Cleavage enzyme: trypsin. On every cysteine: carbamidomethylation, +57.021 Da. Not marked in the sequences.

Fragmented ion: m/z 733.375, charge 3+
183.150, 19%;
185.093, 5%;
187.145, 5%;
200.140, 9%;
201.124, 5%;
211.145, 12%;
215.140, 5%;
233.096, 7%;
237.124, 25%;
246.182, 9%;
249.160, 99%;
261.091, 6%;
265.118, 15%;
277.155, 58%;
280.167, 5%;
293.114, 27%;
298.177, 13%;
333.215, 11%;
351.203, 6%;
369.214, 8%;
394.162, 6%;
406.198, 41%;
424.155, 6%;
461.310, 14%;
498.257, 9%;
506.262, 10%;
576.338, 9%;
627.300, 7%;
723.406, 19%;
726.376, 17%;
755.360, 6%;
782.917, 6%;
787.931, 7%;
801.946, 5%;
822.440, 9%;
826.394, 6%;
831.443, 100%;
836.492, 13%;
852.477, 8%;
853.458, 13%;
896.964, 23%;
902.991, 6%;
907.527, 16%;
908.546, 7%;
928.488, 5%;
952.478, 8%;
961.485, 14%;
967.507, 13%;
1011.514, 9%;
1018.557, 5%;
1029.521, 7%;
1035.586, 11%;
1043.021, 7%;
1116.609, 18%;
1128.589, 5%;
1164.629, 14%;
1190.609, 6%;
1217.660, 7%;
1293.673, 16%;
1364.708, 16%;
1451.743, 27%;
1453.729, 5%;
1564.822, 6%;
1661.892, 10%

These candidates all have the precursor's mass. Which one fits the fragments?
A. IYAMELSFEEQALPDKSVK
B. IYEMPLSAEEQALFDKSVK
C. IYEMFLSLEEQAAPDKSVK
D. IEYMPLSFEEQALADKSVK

Choice B (IYEMPLSAEEQALFDKSVK). Tally of matched b and y ions: 7 for A, 22 for B, 11 for C and 15 for D.

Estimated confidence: confident
Ion assignments: 183.15: internal PL-CO, 201.12: internal LS, 211.15: internal PL, 233.10: internal EM-CO, 246.18: y2, 249.16: a2, 261.09: internal EM, 265.12: internal YE-CO, 277.16: b2, 280.17: internal PLS-H2O, 293.11: internal YE, 298.18: internal PLS, 333.22: y3, 369.21: internal PLSA, 406.20: b3, 424.16: internal YEM, 461.31: y4, 498.26: internal PLSAE, 576.34: y5, 627.30: internal PLSAEE, 723.41: y6, 726.38: y13²⁺, 782.92: y14²⁺, 822.44: y15-H2O²⁺, 831.44: y15²⁺, 836.49: y7, 896.96: y16²⁺, 907.53: y8, 952.48: y17-H2O²⁺, 961.49: y17²⁺, 1018.56: y9-NH3, 1035.59: y9, 1043.02: y18²⁺, 1164.63: y10, 1293.67: y11, 1364.71: y12, 1451.74: y13, 1564.82: y14, 1661.89: y15